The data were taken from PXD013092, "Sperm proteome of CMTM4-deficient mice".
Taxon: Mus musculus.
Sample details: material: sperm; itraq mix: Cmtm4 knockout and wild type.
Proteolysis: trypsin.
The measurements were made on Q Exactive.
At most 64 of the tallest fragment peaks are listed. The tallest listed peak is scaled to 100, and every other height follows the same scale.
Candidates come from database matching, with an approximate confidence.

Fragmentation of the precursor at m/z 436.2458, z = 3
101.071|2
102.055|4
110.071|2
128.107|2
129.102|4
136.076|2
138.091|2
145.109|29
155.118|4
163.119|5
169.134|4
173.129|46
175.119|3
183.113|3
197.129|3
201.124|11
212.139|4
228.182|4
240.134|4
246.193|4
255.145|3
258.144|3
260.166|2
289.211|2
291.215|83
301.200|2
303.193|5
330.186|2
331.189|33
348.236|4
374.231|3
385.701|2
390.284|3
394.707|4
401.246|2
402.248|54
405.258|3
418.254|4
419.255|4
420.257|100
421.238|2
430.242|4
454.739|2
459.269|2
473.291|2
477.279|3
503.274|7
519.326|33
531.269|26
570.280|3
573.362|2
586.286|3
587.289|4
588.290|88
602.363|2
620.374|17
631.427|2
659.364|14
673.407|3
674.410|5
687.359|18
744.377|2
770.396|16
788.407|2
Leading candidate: (+144.10)-WAEGVTVEK(+144.10)
Estimated probability: 0.99
PTMs: an iTRAQ 4-plex tag on the N-terminus and an iTRAQ 4-plex tag on K9 | Monoisotopic mass: 1305.7172 Da | Bonds covered: 7 of 8 | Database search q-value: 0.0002 | Species: Mus musculus | Observed mass: 1305.716 Da
Assigned peaks: immonium E = 102.055; intact tag = 145.109; int. VT-CO = 173.129; int. VT-H2O = 183.113; int. VT = 201.124; int. GVT-H2O = 240.134; int. GVT = 258.144; y3 2+ = 260.166; y1 = 291.215; a1 = 303.193; b1 = 331.189; a2 = 374.231; y2-H2O = 402.248; y2 = 420.257; precursor-H2O 3+ = 430.242; a3 = 503.274; y3 = 519.326; b3 = 531.269; b4-H2O = 570.280; b4 = 588.290; y4-H2O = 602.363; y4 = 620.374; a5 = 659.364; b5 = 687.359; b6-H2O = 770.396; b6 = 788.407